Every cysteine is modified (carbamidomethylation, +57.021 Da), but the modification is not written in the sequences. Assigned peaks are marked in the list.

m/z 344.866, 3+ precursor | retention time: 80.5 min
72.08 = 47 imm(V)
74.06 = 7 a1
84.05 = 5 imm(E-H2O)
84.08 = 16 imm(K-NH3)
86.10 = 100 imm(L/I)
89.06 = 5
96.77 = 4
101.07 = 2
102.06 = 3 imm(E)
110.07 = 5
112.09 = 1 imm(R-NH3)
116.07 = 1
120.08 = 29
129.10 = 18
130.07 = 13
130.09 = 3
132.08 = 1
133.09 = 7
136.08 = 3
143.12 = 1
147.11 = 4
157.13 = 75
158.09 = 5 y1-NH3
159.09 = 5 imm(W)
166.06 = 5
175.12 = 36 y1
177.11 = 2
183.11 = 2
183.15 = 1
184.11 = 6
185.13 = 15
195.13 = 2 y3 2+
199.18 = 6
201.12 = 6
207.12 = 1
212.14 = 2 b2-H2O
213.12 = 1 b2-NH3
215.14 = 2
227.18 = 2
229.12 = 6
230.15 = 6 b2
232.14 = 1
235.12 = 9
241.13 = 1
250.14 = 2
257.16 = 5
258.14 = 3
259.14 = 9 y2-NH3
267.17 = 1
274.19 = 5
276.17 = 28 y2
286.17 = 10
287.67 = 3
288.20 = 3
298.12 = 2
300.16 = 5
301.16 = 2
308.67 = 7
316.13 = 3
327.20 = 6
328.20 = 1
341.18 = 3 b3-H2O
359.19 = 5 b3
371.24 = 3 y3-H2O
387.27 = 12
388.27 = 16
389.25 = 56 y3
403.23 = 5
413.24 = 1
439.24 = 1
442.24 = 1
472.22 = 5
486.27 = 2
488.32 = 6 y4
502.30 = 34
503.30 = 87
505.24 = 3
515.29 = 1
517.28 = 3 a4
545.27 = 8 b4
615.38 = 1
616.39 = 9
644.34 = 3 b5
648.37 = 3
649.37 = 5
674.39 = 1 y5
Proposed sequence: TKEWVITR
Match confidence: confident, 99%
PTMs: none | Monoisotopic mass: 1031.5764 Da | Intensity explained: 43% | Backbone bonds with an ion: 6 of 7 | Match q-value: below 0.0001 | Residues whose order the peaks leave open: T1-K2

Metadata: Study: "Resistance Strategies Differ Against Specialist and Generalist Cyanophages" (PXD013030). Conditions of this sample: organism: Synechococcus; treatment: cyanophage infection. The enzyme used for digestion was trypsin. Fragmentation: HCD; instrument: Q Exactive.